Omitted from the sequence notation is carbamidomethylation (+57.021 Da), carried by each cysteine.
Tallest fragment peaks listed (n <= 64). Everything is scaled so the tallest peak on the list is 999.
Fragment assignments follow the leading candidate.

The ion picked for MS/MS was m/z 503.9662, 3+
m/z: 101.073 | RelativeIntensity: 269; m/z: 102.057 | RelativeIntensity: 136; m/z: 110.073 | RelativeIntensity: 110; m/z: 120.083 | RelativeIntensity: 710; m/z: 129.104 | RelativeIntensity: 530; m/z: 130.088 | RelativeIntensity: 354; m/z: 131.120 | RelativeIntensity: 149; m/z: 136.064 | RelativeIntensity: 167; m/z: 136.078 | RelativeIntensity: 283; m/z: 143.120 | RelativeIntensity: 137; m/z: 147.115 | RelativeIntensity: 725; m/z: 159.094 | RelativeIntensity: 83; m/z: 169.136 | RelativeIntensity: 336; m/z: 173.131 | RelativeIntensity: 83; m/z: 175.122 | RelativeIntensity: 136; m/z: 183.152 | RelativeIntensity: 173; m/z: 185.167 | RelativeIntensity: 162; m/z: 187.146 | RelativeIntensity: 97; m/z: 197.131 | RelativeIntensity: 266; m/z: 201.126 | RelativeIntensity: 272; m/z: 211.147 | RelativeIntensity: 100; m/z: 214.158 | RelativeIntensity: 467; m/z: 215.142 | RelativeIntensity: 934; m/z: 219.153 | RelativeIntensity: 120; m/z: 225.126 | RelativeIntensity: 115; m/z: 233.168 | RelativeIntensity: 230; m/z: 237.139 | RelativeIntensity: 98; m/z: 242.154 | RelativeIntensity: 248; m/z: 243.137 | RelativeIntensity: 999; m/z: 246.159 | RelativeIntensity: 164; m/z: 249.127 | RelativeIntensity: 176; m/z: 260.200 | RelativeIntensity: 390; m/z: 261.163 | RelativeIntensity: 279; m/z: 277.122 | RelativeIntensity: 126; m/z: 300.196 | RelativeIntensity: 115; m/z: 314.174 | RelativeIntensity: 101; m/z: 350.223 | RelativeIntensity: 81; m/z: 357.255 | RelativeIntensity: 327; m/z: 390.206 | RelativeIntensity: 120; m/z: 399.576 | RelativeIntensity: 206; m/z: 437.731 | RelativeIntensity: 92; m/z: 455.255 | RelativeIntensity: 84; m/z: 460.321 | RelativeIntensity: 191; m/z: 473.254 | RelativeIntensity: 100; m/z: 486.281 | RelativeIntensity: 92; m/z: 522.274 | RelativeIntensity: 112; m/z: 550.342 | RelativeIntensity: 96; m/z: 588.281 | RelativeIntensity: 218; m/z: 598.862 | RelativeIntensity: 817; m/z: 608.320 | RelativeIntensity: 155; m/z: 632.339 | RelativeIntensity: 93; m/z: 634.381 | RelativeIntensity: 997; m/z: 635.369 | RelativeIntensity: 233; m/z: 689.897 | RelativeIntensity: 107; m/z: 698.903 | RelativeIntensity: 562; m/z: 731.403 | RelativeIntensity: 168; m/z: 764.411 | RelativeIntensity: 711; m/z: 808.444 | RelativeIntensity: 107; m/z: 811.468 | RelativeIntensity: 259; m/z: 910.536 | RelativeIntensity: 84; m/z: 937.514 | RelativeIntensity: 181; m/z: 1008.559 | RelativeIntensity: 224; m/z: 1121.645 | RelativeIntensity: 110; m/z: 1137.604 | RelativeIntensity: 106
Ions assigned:
m/z 102.06: immonium E
m/z 129.10: y1-H2O
m/z 130.09: y1-NH3
m/z 147.12: y1
m/z 187.15: y3^2
m/z 215.14: a2
m/z 225.13: b2-H2O
m/z 243.14: b2
m/z 260.20: y2
m/z 314.17: b3
m/z 399.58: y11^3
m/z 460.32: y4
m/z 598.86: y11^2
m/z 634.38: y12^2
m/z 689.90: y13-H2O^2
m/z 698.90: y13^2
m/z 1137.60: b11
Best match: IEAPIGRPTDSIIK
Assignment confidence: firm
Modified residues: none
Molecular formula: C67H116N18O21
Theoretical neutral mass: 1508.8562 Da
Matched intensity: 45%
Neutral mass: 1508.877 Da

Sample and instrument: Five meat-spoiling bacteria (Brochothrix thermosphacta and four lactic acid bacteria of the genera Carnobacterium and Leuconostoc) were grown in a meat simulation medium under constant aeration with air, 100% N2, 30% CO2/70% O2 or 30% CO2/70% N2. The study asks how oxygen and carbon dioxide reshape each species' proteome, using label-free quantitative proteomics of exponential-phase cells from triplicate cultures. Sample details: material: bacterial cells; medium: meat simulation medium; time: exponential growth phase. Digestion: trypsin. Instrument = Q Exactive HF-X; fragmentation = HCD.